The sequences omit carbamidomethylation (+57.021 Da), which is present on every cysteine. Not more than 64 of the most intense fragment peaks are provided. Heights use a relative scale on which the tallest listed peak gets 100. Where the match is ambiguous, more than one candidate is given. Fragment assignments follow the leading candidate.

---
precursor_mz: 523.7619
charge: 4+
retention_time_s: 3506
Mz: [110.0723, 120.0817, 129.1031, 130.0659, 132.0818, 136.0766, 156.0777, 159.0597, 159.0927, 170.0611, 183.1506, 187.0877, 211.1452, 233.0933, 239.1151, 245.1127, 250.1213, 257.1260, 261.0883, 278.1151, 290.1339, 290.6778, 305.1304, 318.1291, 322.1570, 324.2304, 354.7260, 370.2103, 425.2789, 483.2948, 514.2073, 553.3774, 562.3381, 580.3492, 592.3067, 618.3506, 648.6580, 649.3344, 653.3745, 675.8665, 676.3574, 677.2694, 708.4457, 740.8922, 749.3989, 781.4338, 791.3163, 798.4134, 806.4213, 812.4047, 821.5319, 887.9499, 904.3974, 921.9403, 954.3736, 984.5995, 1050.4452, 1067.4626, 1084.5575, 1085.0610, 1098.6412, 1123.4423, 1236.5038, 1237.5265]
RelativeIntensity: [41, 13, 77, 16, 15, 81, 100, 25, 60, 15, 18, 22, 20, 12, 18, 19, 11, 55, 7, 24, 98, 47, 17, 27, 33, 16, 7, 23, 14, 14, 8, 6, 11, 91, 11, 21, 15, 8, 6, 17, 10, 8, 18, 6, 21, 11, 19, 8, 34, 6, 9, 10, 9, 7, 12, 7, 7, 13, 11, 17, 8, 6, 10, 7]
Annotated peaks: imm(H) (110.0723) | imm(F) (120.0817) | imm(Y) (136.0766) | y1 (156.0777) | imm(W) (159.0927) | PL-CO internal (183.1506) | PL internal (211.1452) | y2-H2O (239.1151) | YN-CO internal (250.1213) | y2 (257.1260) | YN internal (278.1151) | a2 (290.1339) | y5(2+) (290.6778) | b2 (318.1291) | PLL internal (324.2304) | y6(2+) (354.7260) | y3 (370.2103) | PLLT internal (425.2789) | y4 (483.2948) | NFDH internal (514.2073) | y5-H2O (562.3381) | y5 (580.3492) | y14(3+) (592.3067) | y10(2+) (618.3506) | y11(2+) (675.8665) | y6 (708.4457) | y12-NH3(2+) (740.8922) | y12(2+) (749.3989) | y13(2+) (806.4213) | y7 (821.5319) | y14(2+) (887.9499) | y8 (984.5995) | y9 (1098.6412)
Leading candidate: MWYNFDHNYLKPLLTH
Probability correct: 99%
Modifications: none | Error: +7.1 ppm | Bond coverage: 14 of 15 | From protein: Sodium/hydrogen exchanger 6 (SLC9A6, Q92581) | Residues: 569-584 | Protein's organism: Homo sapiens | Precursor neutral mass: 2091.018 Da

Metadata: Species sampled: Homo sapiens. Which fragmentation method? HCD.